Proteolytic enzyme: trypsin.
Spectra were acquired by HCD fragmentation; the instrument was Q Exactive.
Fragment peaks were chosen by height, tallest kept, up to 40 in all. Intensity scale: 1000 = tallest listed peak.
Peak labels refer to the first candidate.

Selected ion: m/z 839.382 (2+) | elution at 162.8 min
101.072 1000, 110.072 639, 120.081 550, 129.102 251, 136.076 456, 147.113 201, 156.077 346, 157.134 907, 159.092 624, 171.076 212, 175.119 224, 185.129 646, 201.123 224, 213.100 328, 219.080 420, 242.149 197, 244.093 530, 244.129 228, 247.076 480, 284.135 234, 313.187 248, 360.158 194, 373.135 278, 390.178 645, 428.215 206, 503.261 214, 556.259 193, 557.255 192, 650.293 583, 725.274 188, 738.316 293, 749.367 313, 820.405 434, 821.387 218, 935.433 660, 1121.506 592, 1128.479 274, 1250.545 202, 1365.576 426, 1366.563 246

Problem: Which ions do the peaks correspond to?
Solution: [(101.07, "Imm-Q"), (157.13, "a2"), (935.43, "y8"), (185.13, "b2"), (390.18, "y3"), (110.07, "Imm-H"), (159.09, "Imm-W"), (1121.51, "y9"), (650.29, "y5"), (120.08, "Imm-F"), (244.09, "int(QD)"), (820.41, "y7"), (1365.58, "y11"), (749.37, "y6"), (738.32, "y12-H2O 2+"), (373.14, "int(QDE)"), (313.19, "b3"), (503.26, "y4"), (428.22, "b4"), (1250.55, "y10"), (242.15, "int(LQ)"), (557.26, "b5")]

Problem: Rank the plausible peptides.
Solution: ALQDEWDAVM[+15.9949]LHSF
Match probability: 99%

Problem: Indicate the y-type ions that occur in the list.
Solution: y3, y4, y5, y6, y7, y8, y9, y10 and y11.